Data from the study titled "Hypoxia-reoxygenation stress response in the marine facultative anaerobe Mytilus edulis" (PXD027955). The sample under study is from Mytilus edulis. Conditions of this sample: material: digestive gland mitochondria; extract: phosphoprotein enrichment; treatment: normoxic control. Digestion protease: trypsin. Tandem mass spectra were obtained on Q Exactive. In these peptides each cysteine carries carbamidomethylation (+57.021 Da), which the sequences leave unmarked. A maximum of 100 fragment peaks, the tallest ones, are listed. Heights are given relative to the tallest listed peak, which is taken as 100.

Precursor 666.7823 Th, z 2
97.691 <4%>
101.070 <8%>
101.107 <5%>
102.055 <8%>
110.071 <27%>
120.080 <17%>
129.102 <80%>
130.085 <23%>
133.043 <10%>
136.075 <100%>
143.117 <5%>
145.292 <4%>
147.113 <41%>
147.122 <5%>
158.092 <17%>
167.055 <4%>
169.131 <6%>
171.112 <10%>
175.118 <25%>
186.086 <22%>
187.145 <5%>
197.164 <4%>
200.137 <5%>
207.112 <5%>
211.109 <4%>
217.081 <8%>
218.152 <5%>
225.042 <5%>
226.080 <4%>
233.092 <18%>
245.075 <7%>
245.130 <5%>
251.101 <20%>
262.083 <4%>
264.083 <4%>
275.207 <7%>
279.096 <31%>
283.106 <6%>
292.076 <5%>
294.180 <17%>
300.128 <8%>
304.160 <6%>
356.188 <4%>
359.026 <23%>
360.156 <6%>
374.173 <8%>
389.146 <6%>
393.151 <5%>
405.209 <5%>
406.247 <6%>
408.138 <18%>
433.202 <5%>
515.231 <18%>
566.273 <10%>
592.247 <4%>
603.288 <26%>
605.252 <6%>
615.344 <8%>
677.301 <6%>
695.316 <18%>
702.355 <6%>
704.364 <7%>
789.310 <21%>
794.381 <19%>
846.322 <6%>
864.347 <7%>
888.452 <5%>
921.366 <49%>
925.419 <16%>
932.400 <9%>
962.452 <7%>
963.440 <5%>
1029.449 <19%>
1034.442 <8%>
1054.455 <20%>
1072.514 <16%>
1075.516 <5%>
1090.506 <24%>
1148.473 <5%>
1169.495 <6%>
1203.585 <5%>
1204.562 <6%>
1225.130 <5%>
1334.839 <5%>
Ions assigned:
101.107	imm(K)
102.055	imm(E)
129.102	y1-H2O
130.085	y1-NH3
133.043	imm(C(cam))
136.075	imm(Y)
147.113	y1
251.101	a2
275.207	y2
279.096	b2
360.156	int(EMV)
389.146	int(VEC)
406.247	y3
408.138	b3
566.273	y4
677.301	y5-H2O
695.316	y5
794.381	y6
925.419	y7
1054.455	y8
1169.495	y9
Shortlist:
1. YDEMVECMKK (confidence 99%)
PTMs: only the fixed ones
Calculated monoisotopic mass: 1331.5560 Da
Precursor mass error: -4.4 ppm
Protein match: 14-3-3 protein epsilon (MEDL_53474, A0A8S3UF93)
Location: 20-29
Taxon: Mytilus edulis
Neutral mass: 1331.550 Da